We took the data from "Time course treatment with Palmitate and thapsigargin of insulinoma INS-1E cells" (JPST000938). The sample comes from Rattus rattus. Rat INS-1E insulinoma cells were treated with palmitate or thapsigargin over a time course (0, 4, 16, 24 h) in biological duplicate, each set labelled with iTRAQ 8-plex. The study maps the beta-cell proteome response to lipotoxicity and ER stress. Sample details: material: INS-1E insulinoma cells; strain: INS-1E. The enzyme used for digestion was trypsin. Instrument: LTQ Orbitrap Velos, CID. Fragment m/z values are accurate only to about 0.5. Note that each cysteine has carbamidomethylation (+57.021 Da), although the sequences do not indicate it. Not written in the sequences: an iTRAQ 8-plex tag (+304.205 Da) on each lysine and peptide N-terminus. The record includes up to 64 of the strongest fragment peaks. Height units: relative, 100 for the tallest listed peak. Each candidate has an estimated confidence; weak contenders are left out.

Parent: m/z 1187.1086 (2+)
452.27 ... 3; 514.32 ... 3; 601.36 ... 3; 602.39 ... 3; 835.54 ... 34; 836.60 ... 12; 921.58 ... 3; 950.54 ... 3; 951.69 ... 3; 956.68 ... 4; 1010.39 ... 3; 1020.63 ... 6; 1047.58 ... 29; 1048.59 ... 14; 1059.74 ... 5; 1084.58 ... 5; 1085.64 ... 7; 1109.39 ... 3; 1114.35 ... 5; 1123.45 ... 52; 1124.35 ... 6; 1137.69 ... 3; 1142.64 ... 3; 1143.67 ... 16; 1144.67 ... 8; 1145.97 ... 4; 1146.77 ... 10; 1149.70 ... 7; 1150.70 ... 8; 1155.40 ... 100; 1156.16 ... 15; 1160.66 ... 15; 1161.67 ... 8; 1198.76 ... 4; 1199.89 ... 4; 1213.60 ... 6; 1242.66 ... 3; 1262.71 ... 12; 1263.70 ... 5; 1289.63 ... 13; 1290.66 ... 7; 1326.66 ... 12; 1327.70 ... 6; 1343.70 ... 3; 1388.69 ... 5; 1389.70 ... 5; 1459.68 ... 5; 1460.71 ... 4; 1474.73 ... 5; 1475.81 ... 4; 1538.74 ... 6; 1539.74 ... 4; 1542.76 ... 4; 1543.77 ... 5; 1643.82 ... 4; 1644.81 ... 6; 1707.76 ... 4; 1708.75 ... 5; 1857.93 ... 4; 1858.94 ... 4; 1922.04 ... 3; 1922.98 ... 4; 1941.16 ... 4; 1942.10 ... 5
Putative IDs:
* M(ox)TLTM(ox)AVELPDSFSPELR | 0.90
PTMs: oxidation on M1 and oxidation on M5
Formula: C96[13C]7H169N24[15N]O34S2
Calculated mass: 2372.1910 Da
Precursor error: +4.9 ppm
Intensity explained: 43%
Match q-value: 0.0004
Protein match: Beta-adrenergic receptor kinase 1 (Grk2, P26817)
What each peak is: 452.27 = b1 | 514.32 = y4 | 601.36 = y5 | 835.54 = y7 | 836.60 = y7 isotope | 950.54 = y8 | 1047.58 = y9 | 1048.59 = y9 isotope | 1084.58 = b7 | 1142.64 = y10-H2O | 1143.67 = y10-NH3 | 1144.67 = y10-NH3 isotope | 1160.66 = y10 | 1161.67 = y10 isotope | 1213.60 = b8 | 1289.63 = y11 | 1290.66 = y11 isotope | 1326.66 = b9 | 1327.70 = b9 isotope | 1388.69 = y12 | 1389.70 = y12 isotope | 1459.68 = y13 | 1460.71 = y13 isotope | 1538.74 = b11 | 1539.74 = b11 isotope | 1707.76 = y15 | 1708.75 = y15 isotope | 1922.04 = y17 | 1922.98 = y17 isotope